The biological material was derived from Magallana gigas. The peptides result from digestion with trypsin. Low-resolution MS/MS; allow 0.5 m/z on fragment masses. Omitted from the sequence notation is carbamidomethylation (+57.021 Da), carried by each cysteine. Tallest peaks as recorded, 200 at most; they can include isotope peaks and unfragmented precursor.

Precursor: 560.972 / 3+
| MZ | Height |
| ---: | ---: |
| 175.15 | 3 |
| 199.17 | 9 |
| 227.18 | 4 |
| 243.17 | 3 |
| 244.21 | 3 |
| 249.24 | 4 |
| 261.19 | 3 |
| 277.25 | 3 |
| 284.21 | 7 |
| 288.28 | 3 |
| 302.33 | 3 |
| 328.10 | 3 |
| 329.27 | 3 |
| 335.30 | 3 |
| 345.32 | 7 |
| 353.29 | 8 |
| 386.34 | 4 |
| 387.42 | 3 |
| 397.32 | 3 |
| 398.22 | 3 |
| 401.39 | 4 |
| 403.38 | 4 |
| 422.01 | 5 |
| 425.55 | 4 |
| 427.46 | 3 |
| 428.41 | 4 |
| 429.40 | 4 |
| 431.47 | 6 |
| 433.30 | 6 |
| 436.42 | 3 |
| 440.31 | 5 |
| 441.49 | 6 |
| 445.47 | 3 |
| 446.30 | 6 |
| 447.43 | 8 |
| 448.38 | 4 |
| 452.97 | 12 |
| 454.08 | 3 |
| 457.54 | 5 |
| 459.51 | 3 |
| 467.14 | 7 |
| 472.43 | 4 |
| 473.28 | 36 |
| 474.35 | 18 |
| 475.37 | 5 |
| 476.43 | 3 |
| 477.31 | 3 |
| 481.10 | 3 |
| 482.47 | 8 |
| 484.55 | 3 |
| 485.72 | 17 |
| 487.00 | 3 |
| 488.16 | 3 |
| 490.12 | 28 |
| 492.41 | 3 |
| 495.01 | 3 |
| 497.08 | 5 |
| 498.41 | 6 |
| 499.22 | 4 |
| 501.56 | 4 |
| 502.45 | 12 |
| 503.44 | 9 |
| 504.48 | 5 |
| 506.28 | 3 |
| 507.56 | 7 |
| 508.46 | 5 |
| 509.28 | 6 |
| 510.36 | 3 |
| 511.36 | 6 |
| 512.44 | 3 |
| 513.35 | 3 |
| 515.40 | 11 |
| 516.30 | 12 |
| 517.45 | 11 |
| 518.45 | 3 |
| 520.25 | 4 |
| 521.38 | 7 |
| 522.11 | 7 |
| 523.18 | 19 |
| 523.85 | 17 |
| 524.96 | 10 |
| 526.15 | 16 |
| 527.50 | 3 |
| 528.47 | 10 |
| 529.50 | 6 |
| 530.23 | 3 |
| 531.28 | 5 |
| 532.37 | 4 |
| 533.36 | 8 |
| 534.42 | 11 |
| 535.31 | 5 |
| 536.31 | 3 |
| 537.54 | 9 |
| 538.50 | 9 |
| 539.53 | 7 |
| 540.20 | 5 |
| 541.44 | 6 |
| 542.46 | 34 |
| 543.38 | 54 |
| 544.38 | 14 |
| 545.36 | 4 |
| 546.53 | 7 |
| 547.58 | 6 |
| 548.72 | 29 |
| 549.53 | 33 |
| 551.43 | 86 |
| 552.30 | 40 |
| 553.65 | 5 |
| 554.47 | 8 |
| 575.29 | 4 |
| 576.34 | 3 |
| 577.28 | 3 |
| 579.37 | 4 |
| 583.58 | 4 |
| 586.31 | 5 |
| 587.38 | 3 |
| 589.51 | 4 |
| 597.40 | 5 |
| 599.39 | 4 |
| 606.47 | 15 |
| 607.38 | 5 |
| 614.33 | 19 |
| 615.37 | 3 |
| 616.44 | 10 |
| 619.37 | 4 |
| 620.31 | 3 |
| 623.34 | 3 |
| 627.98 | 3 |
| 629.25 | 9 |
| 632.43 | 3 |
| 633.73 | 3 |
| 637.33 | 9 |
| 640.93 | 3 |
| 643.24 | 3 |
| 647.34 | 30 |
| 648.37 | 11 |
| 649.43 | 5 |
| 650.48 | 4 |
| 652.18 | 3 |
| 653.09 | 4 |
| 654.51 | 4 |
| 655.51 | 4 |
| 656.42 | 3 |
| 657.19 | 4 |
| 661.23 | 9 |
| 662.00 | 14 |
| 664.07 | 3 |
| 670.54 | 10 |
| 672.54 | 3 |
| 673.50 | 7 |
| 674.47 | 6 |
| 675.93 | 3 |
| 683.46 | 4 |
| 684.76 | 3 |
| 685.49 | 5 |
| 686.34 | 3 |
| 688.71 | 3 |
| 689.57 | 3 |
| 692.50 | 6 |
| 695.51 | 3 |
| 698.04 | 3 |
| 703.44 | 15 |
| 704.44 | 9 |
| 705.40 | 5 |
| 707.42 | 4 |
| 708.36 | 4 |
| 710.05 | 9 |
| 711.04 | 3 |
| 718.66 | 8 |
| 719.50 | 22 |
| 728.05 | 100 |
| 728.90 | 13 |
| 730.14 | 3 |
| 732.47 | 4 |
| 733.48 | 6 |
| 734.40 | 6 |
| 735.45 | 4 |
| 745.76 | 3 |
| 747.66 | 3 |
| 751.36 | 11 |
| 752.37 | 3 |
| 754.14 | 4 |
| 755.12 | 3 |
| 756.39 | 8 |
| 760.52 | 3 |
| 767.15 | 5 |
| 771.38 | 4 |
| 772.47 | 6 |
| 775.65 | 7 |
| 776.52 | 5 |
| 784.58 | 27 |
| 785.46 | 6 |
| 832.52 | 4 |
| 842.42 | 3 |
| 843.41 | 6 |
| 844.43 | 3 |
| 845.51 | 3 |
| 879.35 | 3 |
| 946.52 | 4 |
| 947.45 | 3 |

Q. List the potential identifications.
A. {"ILDQHKNESTNIIR": "99%"}

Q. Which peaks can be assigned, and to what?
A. {"175.15": "y1", "515.40": "y4", "616.44": "y5", "703.44": "y6", "946.52": "y8", "606.47": "y10^2", "670.54": "y11^2", "447.43": "y11^3", "728.05": "y12^2", "485.72": "y12^3", "784.58": "y13^2", "227.18": "b2", "490.12": "b8^2", "533.36": "b9^2", "199.17": "a2"}

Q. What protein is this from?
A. [Pyruvate dehydrogenase [acetyl-transferring]]-phosphatase 1, mitochondrial (CGI_10010416, K1R5T0), residues 298 to 311 (shared; other genes: 2).

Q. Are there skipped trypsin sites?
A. n = 1; after K6.